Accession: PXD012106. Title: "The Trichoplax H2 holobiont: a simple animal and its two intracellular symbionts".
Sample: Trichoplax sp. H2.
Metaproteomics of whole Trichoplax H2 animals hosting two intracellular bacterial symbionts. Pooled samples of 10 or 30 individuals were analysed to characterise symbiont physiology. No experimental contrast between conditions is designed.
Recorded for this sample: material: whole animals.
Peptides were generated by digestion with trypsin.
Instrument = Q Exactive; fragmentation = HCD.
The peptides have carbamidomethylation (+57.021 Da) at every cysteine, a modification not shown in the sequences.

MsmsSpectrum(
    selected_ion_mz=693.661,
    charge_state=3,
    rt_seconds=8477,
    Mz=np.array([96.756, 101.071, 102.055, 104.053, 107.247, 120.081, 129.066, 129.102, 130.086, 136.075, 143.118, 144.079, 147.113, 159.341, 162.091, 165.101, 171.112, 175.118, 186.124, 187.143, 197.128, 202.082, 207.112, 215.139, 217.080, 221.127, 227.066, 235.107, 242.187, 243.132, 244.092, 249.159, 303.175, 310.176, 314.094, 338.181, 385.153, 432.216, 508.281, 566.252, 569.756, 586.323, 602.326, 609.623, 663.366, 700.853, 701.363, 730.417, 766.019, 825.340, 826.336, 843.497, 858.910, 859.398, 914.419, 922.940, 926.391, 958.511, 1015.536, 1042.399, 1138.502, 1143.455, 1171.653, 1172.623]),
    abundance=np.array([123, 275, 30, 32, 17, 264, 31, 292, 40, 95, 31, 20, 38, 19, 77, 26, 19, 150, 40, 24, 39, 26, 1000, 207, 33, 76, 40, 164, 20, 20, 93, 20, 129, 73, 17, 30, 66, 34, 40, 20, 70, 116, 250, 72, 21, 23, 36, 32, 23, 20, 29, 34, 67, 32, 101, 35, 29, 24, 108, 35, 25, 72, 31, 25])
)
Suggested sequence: SFQDSNNDGVGDLKGIEQR (confidence 99%)
Mods: none
Calculated monoisotopic mass: 2077.9665 Da
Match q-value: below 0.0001
Neutral mass: 2077.961 Da
Order not fixed by the main ion series: S1-F2, D4-N6, N7-D8, G9-V10, G11-D12, G15-I16
Peak assignments:
- immonium Q, 101.071
- immonium E, 102.055
- immonium F, 120.081
- int. GI-CO, 143.118
- int. GI, 171.112
- y_1, 175.118
- int. KG, 186.124
- int. SN, 202.082
- a_2, 207.112
- int. IE-CO, 215.139
- b_2, 235.107
- int. LK, 242.187
- int. IE, 243.132
- int. QD, 244.092
- y_2, 303.175
- y_3, 432.216
- y_9++, 508.281
- y_11++, 586.323
- y_5, 602.326
- y_13++, 700.853
- y_6, 730.417
- y_7, 843.497
- y_16++, 858.910
- y_17-NH3++, 914.419
- y_17++, 922.940
- y_9, 1015.536
- y_11, 1171.653